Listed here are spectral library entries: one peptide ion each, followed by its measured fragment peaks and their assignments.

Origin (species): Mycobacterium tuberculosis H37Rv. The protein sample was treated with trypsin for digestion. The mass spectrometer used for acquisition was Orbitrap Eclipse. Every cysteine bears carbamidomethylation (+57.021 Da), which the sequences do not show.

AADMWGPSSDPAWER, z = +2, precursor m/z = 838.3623
pic 1288.5801 / 22 <y11 13C>
pic 1287.5764 / 22 <y11>
pic 1135.5830 / 8
pic 1134.5883 / 7
pic 1133.5831 / 6
pic 1101.4968 / 85 <y10>
pic 1082.5762 / 12
pic 1078.5912 / 19
pic 1044.4758 / 45 <y9>
pic 1021.5076 / 9
pic 1020.5045 / 7
pic 1002.4939 / 5
pic 985.5313 / 7
pic 947.4318 / 7 <y8>
pic 904.4548 / 7
pic 862.4372 / 5
pic 834.4459 / 7
pic 794.4058 / 7
pic 791.4055 / 9
pic 658.3328 / 100 <y5>
pic 632.2516 / 8 <b6>
pic 575.2291 / 10 <b5>
pic 547.2360 / 6 <a5>
pic 542.2997 / 8
pic 541.7947 / 8
pic 522.7417 / 8 <y9++>
pic 501.7545 / 6
pic 444.1880 / 6
pic 431.7264 / 6
pic 428.2129 / 6
pic 389.1482 / 6 <b4>
pic 318.1263 / 8 <internal MW>
pic 313.1514 / 18
pic 258.1089 / 51 <b3>
pic 175.1187 / 13 <y1>
pic 159.0920 / 13 <immonium W>
pic 133.0647 / 14
pic 129.1021 / 7
pic 119.0491 / 33
pic 115.0863 / 5 <a2>
Certainty: firm, 99%

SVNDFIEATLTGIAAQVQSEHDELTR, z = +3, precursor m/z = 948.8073
pic 1483.7214 / 39 <y13>
pic 1341.6749 / 34
pic 1214.5865 / 35
pic 1213.6022 / 37 <y10>
pic 1141.5927 / 25 <y21++>
pic 1114.5112 / 47 <y9>
pic 1085.0364 / 36 <y20++>
pic 1076.5497 / 31 <y20-NH3++>
pic 1063.5669 / 24
pic 1020.5125 / 60 <y19++>
pic 986.4672 / 32 <y8>
pic 984.9935 / 35 <y18++>
pic 913.3256 / 25
pic 877.9533 / 37 <y16++>
pic 827.4164 / 40 <y15++>
pic 778.7893 / 22
pic 770.3749 / 46 <y6>
pic 742.8629 / 38
pic 706.8451 / 29 <y12++>
pic 546.2203 / 28 <b5-NH3>
pic 416.1788 / 47 <b4>
pic 389.2541 / 20 <y3>
pic 377.1470 / 56 <internal NDF>
pic 258.7104 / 18
pic 254.1110 / 20
pic 230.0774 / 22 <internal ND>
pic 226.5337 / 16
pic 223.6510 / 17
pic 187.1077 / 29 <b2>
pic 181.6610 / 100
pic 159.1131 / 44 <a2>
pic 146.7302 / 14
pic 115.6181 / 11
pic 115.0433 / 13
Certainty: firm, 99%

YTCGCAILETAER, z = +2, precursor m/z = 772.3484
pic 1279.5731 / 24 <y11>
pic 1148.5206 / 9
pic 1119.5490 / 39 <y10>
pic 1085.4600 / 100
pic 1067.4446 / 17
pic 1062.5326 / 11 <y9>
pic 1060.5168 / 11
pic 1057.4640 / 37
pic 1041.4364 / 19
pic 984.4110 / 32
pic 956.4243 / 16
pic 902.4965 / 19 <y8>
pic 871.3329 / 16
pic 831.4573 / 22 <y7>
pic 763.8962 / 9
pic 755.4109 / 8
pic 728.3860 / 9
pic 726.3820 / 16
pic 718.3749 / 38 <y6>
pic 605.2959 / 14 <y5>
pic 543.2356 / 12
pic 530.2562 / 8
pic 460.2033 / 17
pic 443.1794 / 10
pic 442.1957 / 10
pic 425.1702 / 13
pic 342.1314 / 29
pic 272.1731 / 8
pic 226.0703 / 10
pic 213.0871 / 19
pic 201.1237 / 9
pic 181.6575 / 13
pic 175.1189 / 13 <y1>
pic 147.6810 / 9
pic 147.6605 / 38
pic 136.0757 / 15 <immonium Y>
pic 133.0430 / 9 <immonium C(cam)>
pic 129.1021 / 8
pic 120.0810 / 14
pic 119.0856 / 12
Certainty: firm, 99%

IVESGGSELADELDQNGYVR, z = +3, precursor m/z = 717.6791
pic 1279.5956 / 21 <y11>
pic 1208.5557 / 35 <y10>
pic 1134.5980 / 18
pic 1108.5660 / 10
pic 1093.5261 / 17 <y9>
pic 1058.4978 / 13 <b11>
pic 1019.5611 / 11
pic 982.9804 / 9
pic 964.4857 / 51 <y8>
pic 962.5397 / 10
pic 943.5403 / 13
pic 932.4626 / 10
pic 896.9430 / 12
pic 872.4335 / 12 <b9>
pic 866.4362 / 12
pic 851.4022 / 100 <y7>
pic 834.3787 / 16 <y7-NH3>
pic 830.4732 / 22
pic 815.4846 / 13
pic 814.4745 / 11
pic 796.9050 / 12
pic 759.3535 / 33 <b8>
pic 741.3448 / 14 <b8-H2O>
pic 736.3754 / 53 <y6>
pic 719.3480 / 25 <y6-NH3>
pic 686.4186 / 23
pic 608.3160 / 37 <y5>
pic 571.3953 / 10
pic 494.2733 / 29 <y4>
pic 303.2147 / 14
pic 300.1559 / 11 <internal LAD>
pic 288.2033 / 9
pic 274.1879 / 24 <y2>
pic 245.0770 / 19 <internal DE>
pic 213.1597 / 17 <b2>
pic 186.0875 / 11
pic 185.1649 / 40 <a2>
pic 175.1189 / 34 <y1>
pic 158.0919 / 10 <y1-NH3>
pic 133.0646 / 32
Certainty: firm, 99%

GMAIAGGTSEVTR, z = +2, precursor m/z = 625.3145
pic 1089.5509 / 5
pic 1061.5557 / 6 <y11>
pic 1018.4883 / 11
pic 1017.4664 / 6
pic 990.5168 / 20 <y10>
pic 950.5169 / 16
pic 877.4385 / 100 <y9>
pic 859.4269 / 10 <y9-H2O>
pic 806.4014 / 86 <y8>
pic 802.4083 / 5
pic 788.3837 / 5 <y8-H2O>
pic 786.4510 / 10
pic 749.3808 / 15 <y7>
pic 692.3488 / 10 <y6>
pic 688.3650 / 10
pic 686.4089 / 6
pic 617.3048 / 18
pic 598.3670 / 11
pic 591.3119 / 6 <y5>
pic 557.3030 / 14
pic 481.2281 / 5
pic 443.1001 / 6
pic 387.9963 / 6
pic 368.2266 / 6
pic 341.0546 / 12
pic 331.1443 / 13
pic 260.1066 / 47 <b3>
pic 215.0849 / 9
pic 203.1216 / 6
pic 199.0707 / 5
pic 189.0691 / 17 <b2>
pic 187.0883 / 5
pic 185.1278 / 5 <internal AI>
pic 181.6656 / 11
pic 175.1195 / 16 <y1>
pic 161.0739 / 15 <a2>
pic 157.1333 / 14 <internal AI-CO>
pic 155.1179 / 8
pic 129.1023 / 11
pic 113.0708 / 11
Certainty: firm, 99%